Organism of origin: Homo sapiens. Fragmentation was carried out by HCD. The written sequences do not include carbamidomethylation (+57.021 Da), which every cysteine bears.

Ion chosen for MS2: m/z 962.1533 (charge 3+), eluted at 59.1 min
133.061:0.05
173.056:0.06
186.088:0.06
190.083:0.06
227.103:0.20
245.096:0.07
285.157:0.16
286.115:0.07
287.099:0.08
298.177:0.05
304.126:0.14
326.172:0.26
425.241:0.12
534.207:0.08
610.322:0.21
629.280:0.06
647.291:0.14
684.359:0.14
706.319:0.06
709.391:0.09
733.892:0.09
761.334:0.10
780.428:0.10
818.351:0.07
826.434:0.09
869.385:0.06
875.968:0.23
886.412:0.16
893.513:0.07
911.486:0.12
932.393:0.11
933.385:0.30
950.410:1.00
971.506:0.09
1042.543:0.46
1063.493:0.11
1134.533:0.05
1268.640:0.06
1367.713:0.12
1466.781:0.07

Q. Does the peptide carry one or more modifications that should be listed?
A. Yes (oxidation on M20).

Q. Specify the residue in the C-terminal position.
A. N, asparagine.

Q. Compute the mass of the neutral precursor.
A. 2883.438 Da = 3 × (m/z − 1.00728).

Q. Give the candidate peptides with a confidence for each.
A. LLEYMAHIAPEVVGQVAIPM[Oxidation]TGMINGN [probable]; LLEYMAHIAPEVVGQVAIPMTGM[Oxidation]INGN [outside chance]

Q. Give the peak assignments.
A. y1 at 133.061; y2-NH3 at 173.056; internal GQ at 186.088; y2 at 190.083; internal PE at 227.103; internal PM[Oxidation] at 245.096; internal VGQ at 285.157; y3-H2O at 286.115; y3-NH3 at 287.099; y3 at 304.126; internal PEV at 326.172; internal PEVV at 425.241; internal PM[Oxidation]TGM at 534.207; internal PEVVGQ at 610.322; internal PM[Oxidation]TGMI at 647.291; b12^2+ at 684.359; y7 at 706.319; b13^2+ at 733.892; b15^2+ at 826.434; b16^2+ at 875.968; y9-CH4SO at 886.412; b17^2+ at 911.486; y9-H2O at 932.393; y9-NH3 at 933.385; y9 at 950.410; b8 at 971.506; b9 at 1042.543; y10 at 1063.493; y11 at 1134.533; b11 at 1268.640; b12 at 1367.713; b13 at 1466.781

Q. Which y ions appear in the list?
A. y1, y2, y3, y7, y9, y10 and y11.